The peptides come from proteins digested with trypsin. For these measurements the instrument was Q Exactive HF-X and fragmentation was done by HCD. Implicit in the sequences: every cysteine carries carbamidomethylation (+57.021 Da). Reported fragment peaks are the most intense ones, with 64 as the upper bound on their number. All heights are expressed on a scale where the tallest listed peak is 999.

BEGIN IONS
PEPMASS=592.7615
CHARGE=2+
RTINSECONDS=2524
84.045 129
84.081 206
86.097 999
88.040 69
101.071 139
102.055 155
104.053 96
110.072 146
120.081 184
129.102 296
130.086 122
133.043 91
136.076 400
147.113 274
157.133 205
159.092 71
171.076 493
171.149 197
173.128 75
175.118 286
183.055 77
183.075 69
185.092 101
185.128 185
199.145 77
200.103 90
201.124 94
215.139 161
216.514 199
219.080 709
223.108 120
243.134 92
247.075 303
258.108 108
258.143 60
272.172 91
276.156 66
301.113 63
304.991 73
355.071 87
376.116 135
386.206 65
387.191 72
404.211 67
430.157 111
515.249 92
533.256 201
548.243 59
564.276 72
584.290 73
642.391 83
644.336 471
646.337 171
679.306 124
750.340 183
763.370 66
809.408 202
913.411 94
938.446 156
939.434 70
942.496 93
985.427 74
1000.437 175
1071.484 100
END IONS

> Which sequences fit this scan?
DMEYIEQEK
Confidence: firm
Alternative assignments: none close

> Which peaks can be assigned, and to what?
E-H2O immonium = 84.045, K-NH3 immonium = 84.081, L/I immonium = 86.097, a1 = 88.040, Q immonium = 101.071, E immonium = 102.055, M immonium = 104.053, y1-H2O = 129.102, y1-NH3 = 130.086, Y immonium = 136.076, y1 = 147.113, int(IE-CO) = 215.139, a2 = 219.080, int(IE) = 243.134, b2 = 247.075, int(EQ) = 258.108, y2-H2O = 258.143, y2 = 276.156, b3 = 376.116, y3-H2O = 386.206, y3-NH3 = 387.191, y3 = 404.211, y4-H2O = 515.249, y4 = 533.256, y5 = 646.337, y6 = 809.408, y7 = 938.446

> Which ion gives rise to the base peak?
The annotation at m/z 86.097 is L/I immonium, which stands for the immonium ion of leucine or isoleucine.

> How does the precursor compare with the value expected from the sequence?
m/z (calc) = 592.7606; error = +1.5 ppm.

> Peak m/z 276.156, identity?
Assignment for m/z 276.156: y2, i.e. the last 2 residues (EK), charge 1+.